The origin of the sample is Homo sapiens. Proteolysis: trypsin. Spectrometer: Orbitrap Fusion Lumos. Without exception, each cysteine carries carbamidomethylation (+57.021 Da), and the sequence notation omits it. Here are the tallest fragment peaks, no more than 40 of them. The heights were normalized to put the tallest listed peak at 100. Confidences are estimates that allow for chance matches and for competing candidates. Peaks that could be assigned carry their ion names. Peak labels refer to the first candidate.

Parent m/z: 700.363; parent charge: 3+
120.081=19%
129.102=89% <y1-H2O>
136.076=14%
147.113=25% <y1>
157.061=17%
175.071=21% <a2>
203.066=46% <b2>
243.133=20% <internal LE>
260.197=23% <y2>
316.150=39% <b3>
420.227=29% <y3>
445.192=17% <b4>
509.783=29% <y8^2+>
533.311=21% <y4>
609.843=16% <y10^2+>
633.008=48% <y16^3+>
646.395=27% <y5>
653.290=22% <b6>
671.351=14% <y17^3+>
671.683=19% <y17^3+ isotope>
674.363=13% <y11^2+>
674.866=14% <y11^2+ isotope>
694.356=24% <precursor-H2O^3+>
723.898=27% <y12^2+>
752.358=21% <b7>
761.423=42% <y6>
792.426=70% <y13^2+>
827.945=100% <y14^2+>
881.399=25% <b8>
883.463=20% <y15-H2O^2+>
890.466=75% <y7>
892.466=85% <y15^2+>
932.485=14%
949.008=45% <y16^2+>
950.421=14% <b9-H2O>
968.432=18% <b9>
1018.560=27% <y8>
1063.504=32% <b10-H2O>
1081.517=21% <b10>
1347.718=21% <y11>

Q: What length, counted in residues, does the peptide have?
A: Its length is 18 residues.

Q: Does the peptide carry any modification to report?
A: Nope.

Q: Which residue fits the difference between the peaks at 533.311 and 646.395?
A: That is a gap of 113.084, so it matches leucine or isoleucine (L/I) (residue mass 113.084).

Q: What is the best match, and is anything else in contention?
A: SDLEAHVESLKEDLLCLK
Posterior probability: 99%